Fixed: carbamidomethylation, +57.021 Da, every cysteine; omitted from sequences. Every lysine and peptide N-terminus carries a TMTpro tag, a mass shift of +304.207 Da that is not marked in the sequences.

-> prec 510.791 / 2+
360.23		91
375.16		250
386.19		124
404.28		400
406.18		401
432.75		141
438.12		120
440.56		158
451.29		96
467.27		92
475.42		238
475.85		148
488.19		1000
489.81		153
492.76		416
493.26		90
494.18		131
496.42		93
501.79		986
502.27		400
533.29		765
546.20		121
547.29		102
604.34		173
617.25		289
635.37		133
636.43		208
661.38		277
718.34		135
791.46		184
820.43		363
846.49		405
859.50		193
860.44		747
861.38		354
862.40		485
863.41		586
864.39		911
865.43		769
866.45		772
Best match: VEAGGQR (high)
Modified residues: only the fixed ones | Molecular formula: C36[13C]7H74N12[15N]2O14 | Theoretical neutral mass: 1019.5684 Da | Explained intensity: 33% | Backbone bonds with an ion: 6 of 6 | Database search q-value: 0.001 | Protein match: 4-aminobutyraldehyde dehydrogenase (KY5_5811, A0A291QGJ3) | Protein positions: 349-355 | Organism: Streptomyces formicae | Neutral mass: 1019.567 Da
Assignments:
  360.23 y3
  404.28 b1
  488.19 y5
  501.79 precursor-H2O^2
  533.29 b2
  604.34 b3
  617.25 y6
  661.38 b4
  718.34 b5
  846.49 b6

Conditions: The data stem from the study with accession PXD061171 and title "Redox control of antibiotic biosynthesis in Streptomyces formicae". Sample origin: Streptomyces formicae. The sample: material: whole-cell biomass; medium: SFM agar; time: 5 days growth. Digestion enzyme: trypsin. The mass spectrometer used was Orbitrap Eclipse, with CID as the fragmentation method. The fragment scans are low resolution (about ±0.5 m/z).